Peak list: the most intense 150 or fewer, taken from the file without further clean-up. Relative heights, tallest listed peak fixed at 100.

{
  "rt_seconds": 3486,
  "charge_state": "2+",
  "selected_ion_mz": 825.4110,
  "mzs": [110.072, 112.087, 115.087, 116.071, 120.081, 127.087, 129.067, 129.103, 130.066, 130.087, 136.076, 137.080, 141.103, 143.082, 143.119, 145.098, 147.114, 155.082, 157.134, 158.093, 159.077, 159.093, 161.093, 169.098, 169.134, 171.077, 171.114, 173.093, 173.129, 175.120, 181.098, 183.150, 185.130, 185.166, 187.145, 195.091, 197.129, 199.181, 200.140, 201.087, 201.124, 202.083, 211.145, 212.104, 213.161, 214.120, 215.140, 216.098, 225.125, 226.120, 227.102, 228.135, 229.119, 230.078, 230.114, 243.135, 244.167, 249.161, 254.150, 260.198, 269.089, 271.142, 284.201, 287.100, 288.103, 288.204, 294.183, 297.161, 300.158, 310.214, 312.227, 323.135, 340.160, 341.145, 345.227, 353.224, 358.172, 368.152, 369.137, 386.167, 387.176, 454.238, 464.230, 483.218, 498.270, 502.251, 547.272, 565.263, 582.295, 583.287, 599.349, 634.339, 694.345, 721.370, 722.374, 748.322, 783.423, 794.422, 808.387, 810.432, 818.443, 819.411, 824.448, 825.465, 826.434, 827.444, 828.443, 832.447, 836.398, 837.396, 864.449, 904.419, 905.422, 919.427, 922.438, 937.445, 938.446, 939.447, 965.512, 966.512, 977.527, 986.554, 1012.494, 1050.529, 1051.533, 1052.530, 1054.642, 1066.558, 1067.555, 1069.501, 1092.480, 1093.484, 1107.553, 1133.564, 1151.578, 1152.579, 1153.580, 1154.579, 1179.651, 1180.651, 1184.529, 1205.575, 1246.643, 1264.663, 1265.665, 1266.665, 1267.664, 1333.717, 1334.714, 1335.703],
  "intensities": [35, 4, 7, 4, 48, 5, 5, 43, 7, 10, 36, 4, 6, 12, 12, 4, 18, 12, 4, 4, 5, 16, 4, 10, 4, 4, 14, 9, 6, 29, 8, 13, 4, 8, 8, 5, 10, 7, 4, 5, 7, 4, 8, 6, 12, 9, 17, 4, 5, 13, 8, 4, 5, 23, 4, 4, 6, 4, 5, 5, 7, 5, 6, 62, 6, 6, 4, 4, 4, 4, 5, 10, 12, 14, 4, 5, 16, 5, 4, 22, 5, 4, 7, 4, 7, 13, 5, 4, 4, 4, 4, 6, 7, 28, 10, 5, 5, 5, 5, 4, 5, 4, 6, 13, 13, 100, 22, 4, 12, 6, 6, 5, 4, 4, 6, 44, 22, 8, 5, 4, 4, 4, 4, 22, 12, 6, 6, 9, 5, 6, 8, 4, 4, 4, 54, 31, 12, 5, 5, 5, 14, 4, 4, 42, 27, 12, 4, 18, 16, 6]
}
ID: DNGVITITDSGIGMTR
P(correct): 99%
Mods: none
Calculated mass: 1648.8090 Da
Intensity explained: 36%
Cleavages seen: 11 of 15
Measured neutral mass: 1648.807 Da
Order not fixed by the main ion series: D1-N2, G11-I12, G13-T15
Peak labels: 112.087: imm(R-NH3) | 158.093: y1-NH3 | 175.120: y1 | 202.083: a2 | 228.135: internal GIG | 230.078: b2 | 269.089: b3-H2O | 271.142: internal NGV | 287.100: b3 | 288.103: b3 iso1 | 358.172: a4 | 386.167: b4 | 464.230: y4 | 582.295: b6-H2O | 634.339: y6 | 721.370: y7 | 722.374: y7 iso1 | 836.398: y8 | 837.396: y8 iso1 | 919.427: y9-H2O | 937.445: y9 | 938.446: y9 iso1 | 939.447: y9 iso2 | 1050.529: y10 | 1051.533: y10 iso1 | 1052.530: y10 iso2 | 1133.564: y11-H2O | 1151.578: y11 | 1152.579: y11 iso1 | 1153.580: y11 iso2 | 1154.579: y11 iso3 | 1246.643: y12-H2O | 1264.663: y12 | 1265.665: y12 iso1 | 1266.665: y12 iso2 | 1267.664: y12 iso3

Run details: Digestion: trypsin. The experiment used HCD for fragmentation.